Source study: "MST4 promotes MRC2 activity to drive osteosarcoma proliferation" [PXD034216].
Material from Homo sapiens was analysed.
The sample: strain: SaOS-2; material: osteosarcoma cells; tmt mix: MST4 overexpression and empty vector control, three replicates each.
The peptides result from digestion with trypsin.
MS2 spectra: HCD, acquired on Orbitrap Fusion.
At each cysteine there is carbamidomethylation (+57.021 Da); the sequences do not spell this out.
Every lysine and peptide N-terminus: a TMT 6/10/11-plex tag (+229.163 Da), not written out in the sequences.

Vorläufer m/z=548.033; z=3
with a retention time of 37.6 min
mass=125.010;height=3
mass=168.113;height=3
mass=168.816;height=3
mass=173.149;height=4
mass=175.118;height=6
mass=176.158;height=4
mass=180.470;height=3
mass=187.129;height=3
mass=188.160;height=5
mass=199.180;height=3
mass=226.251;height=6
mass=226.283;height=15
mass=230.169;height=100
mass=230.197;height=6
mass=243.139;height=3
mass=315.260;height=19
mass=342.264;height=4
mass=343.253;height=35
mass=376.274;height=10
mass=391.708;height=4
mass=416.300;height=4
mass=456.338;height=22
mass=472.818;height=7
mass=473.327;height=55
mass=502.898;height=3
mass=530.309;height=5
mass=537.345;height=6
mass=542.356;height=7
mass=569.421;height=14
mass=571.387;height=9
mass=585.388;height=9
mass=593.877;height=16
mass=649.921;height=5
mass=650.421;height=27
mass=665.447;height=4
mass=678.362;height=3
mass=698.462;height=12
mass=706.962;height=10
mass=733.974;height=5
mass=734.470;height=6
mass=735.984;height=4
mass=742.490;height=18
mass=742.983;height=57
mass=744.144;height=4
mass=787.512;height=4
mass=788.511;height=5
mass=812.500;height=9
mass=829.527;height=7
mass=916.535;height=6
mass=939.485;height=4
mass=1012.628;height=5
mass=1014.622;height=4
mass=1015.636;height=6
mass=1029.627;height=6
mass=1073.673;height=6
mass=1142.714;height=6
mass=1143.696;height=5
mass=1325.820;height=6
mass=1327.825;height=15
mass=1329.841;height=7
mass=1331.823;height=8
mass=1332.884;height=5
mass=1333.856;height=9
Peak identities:
  376.274 y1 +K
  473.327 y2 +P
  472.818 y4²⁺ +NK
  1073.673 y5 +E
  537.345 y5²⁺
  593.877 y6²⁺ +I
  650.421 y7²⁺ +I
  343.253 b1 +I
  456.338 b2 +I
  569.421 b3 +I
  698.462 b4 +E
  812.500 b5 +N
  585.388 b6²⁺ +K
  315.260 a1
  542.356 precursor-NH3³⁺
  230.169 intact tag
Rank 1: IIIENKPK 0.99
Elemental formula: C68[13C]12H139N14[15N]3O18 | Theoretical neutral mass: 1641.0798 Da | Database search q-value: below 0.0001 | Taxon: Homo sapiens